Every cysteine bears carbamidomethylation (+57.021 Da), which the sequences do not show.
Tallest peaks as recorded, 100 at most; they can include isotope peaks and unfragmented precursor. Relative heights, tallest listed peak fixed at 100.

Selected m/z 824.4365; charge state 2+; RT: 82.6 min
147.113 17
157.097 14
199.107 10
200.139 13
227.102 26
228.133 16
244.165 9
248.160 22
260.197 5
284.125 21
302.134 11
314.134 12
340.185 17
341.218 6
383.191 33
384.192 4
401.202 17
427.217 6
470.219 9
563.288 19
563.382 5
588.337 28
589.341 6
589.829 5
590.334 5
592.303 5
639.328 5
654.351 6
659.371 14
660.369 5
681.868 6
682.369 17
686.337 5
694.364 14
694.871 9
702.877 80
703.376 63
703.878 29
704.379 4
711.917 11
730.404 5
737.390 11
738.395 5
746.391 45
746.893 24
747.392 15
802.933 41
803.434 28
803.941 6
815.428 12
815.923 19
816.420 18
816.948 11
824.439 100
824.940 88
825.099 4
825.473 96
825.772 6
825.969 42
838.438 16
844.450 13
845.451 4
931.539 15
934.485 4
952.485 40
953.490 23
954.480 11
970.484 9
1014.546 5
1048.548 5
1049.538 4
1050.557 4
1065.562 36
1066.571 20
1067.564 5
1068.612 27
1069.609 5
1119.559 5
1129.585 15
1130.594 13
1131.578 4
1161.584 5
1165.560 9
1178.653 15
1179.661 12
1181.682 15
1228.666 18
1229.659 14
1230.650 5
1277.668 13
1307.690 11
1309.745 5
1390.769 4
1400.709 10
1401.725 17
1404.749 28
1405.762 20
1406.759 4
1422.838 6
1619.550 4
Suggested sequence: [+43.0058]-LSPELLNTGRFETK
Chance of being right: 99%
Alternative assignments: nothing close
Mass error: -2.6 ppm | Cleavages seen: 10 of 13 | From protein: Hexokinase-2 (HK2, P52789) | Position in protein: 324-337 | Measured neutral mass: 1646.858 Da | Order taken from the database: G9-E12
Identified fragments:
824.439 → prec²⁺
824.940 → prec²⁺ M+1
702.877 → y12²⁺
703.376 → y12²⁺ M+1
746.391 → y13²⁺
952.485 → y8
1065.562 → y9
703.878 → y12²⁺ M+2
1404.749 → y12
746.893 → y13²⁺ M+1
953.490 → y8 M+1
248.160 → y2
1066.571 → y9 M+1
1405.762 → y12 M+1
815.923 → prec-NH3²⁺
816.420 → prec-NH3²⁺ M+1
340.185 → int PEL
147.113 → y1
838.438 → y7
1178.653 → y10
747.392 → y13²⁺ M+2
157.097 → b1
694.364 → y12-NH3²⁺
314.134 → int SPE
815.428 → prec-H2O²⁺
1179.661 → y10 M+1
1307.690 → y11
737.390 → y6
1400.709 → b12
694.871 → y12-NH3²⁺ M+1
470.219 → b4
427.217 → int SPEL
341.218 → int LLN
654.351 → y11²⁺
590.334 → y10²⁺ M+1
589.829 → y10²⁺
738.395 → y6 M+1
1048.548 → y9-NH3
1067.564 → y9 M+2
1406.759 → y12 M+2
704.379 → y12²⁺ M+3
934.485 → y8-H2O

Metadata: Derived from Homo sapiens. Sample details: strain: NB4; material: cells; medium: RPMI-1640; method: label-free nanoLC-MS/MS, Q Exactive, Top10 HCD. Peptides were generated by digestion with trypsin. MS/MS fragmentation: HCD.